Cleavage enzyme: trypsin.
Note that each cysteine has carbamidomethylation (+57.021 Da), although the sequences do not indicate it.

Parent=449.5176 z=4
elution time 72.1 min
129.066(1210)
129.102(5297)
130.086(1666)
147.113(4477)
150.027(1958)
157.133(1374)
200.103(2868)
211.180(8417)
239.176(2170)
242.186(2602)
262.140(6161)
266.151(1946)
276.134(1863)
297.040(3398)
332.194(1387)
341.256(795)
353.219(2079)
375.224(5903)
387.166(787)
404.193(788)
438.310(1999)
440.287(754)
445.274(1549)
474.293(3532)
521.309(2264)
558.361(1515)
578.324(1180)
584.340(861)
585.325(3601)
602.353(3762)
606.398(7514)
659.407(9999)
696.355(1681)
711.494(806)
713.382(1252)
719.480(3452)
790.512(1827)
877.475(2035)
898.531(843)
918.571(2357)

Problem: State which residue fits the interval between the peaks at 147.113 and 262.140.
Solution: Subtraction gives 115.027, which matches the residue mass of aspartate (D) (115.027).

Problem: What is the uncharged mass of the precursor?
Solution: Neutral mass = 4 × (m/z − 1.00728) = 1794.041 Da.

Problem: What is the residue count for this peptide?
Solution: 16 residues long.

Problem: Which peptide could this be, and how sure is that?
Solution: LKVPPAIAQFQQVLDK (0.99)

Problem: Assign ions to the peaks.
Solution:
m/z 129.102: y1-H2O
m/z 130.086: y1-NH3
m/z 147.113: y1
m/z 200.103: internal-AQ
m/z 242.186: b2
m/z 262.140: y2
m/z 266.151: internal-PPA
m/z 276.134: internal-QF
m/z 341.256: b3
m/z 353.219: internal-PAIA
m/z 375.224: y3
m/z 404.193: internal-QFQ
m/z 438.310: b4
m/z 474.293: y4
m/z 584.340: y5-H2O
m/z 585.325: y5-NH3
m/z 602.353: y5
m/z 606.398: b6
m/z 713.382: y6-NH3
m/z 719.480: b7
m/z 790.512: b8
m/z 877.475: y7
m/z 918.571: b9

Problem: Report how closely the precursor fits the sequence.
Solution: The deviation from the calculated m/z of 449.5174 is +0.5 ppm.

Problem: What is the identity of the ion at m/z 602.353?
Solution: mz=602.353; ion=y5; description=the last 5 residues (QVLDK), charge 1+

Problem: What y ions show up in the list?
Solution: y1, y2, y3, y4, y5 and y7.